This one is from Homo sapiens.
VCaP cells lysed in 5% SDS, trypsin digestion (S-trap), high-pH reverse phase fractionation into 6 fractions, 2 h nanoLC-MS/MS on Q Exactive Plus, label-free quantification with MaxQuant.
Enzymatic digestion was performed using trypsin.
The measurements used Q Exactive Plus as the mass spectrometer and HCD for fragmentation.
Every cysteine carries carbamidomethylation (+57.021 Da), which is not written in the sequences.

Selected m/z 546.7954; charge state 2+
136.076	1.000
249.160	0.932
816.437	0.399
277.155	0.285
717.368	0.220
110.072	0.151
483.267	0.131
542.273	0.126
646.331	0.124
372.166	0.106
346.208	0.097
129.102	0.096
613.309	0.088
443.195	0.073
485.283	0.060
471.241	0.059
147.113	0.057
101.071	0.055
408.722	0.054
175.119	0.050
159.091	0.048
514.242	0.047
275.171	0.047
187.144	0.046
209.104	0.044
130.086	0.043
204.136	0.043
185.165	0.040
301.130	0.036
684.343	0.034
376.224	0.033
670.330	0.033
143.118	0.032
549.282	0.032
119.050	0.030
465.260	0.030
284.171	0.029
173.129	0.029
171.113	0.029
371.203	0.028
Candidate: YIVAYHAAGK
Match confidence: confident
Modified residues: none | Chemical formula: C52H77N13O13 | Monoisotopic mass: 1091.5764 Da | Precursor error: -0.1 ppm | Matched intensity: 81% | Bond coverage: 9 of 9 | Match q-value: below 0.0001 | Protein match: Pseudouridylate synthase 7 homolog (PUS7, Q96PZ0) | Protein positions: 230-239 | Organism: Homo sapiens | Precursor neutral mass: 1091.576 Da | Order not fixed by the main ion series: none
Peak labels:
m/z 110.072: immonium H
m/z 129.102: y1-H2O
m/z 130.086: y1-NH3
m/z 136.076: immonium Y
m/z 143.118: internal VA-CO
m/z 147.113: y1
m/z 171.113: internal VA
m/z 204.136: y2
m/z 209.104: internal HA
m/z 249.160: a2
m/z 275.171: y3
m/z 277.155: b2
m/z 301.130: internal YH
m/z 346.208: y4
m/z 372.166: internal AYH
m/z 376.224: b3
m/z 408.722: y8++
m/z 465.260: y9++
m/z 483.267: y5
m/z 646.331: y6
m/z 717.368: y7
m/z 816.437: y8